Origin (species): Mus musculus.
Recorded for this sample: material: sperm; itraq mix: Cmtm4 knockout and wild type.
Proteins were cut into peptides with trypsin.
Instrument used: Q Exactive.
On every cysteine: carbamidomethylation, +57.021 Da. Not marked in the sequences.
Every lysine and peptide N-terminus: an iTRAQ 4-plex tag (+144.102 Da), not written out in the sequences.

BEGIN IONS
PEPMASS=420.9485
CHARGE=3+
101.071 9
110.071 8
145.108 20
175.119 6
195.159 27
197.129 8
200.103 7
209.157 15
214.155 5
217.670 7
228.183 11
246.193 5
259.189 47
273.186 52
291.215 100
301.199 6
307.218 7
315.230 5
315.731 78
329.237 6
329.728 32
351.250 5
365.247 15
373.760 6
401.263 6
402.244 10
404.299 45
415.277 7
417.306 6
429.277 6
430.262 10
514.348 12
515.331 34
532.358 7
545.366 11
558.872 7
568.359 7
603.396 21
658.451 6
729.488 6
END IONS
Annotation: 101.071: Imm-Q, 145.108: cleaved tag, 200.103: AQ internal, 209.157: b(1)^2, 273.186: b(2)^2, 291.215: y(1), 329.728: b(3)^2, 365.247: b(4)^2, 404.299: y(2), 415.277: p-NH3^3, 417.306: b(1), 429.277: b(5)^2, 514.348: y(3)-H2O, 515.331: y(3)-NH3, 532.358: y(3), 545.366: b(2), 603.396: y(4), 658.451: b(3), 729.488: b(4)
Putative peptide: KQLAQIK (confidence 0.99)
Modifications: only the fixed ones
Theoretical neutral mass: 1259.8291 Da
Intensity explained: 60%
Bonds covered: 6 of 6
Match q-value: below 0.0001
Neutral mass: 1259.824 Da
Order not fixed by the main ion series: none